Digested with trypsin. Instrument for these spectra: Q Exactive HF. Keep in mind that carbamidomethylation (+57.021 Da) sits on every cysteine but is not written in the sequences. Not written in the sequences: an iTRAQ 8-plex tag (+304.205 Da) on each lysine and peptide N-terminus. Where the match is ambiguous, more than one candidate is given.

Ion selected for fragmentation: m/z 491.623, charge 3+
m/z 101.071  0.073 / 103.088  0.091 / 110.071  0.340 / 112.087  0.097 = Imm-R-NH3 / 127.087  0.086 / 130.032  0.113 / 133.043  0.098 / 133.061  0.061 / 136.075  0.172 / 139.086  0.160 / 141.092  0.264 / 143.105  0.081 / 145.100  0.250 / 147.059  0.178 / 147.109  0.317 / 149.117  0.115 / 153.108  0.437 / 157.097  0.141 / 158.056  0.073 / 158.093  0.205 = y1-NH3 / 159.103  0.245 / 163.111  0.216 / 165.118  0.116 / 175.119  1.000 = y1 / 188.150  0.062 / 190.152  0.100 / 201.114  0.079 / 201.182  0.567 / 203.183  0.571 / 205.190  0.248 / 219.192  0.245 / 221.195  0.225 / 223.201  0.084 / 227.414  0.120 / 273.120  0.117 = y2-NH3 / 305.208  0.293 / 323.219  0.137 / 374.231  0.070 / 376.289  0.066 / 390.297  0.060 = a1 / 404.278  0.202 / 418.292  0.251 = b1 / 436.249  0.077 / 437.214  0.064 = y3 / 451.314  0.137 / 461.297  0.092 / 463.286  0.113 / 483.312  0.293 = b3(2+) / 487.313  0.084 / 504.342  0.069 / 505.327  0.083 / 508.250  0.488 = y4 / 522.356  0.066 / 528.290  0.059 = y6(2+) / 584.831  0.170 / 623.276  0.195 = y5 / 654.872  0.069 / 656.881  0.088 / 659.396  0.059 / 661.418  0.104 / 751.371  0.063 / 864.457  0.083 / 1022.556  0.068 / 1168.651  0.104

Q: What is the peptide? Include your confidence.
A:
- IKDAFDR (confidence 0.98)

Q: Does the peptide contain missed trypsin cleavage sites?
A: Yes, 1: after K2.

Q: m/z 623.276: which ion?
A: m/z 623.276 is identified as y5, representing the last 5 residues (DAFDR), charge 1+.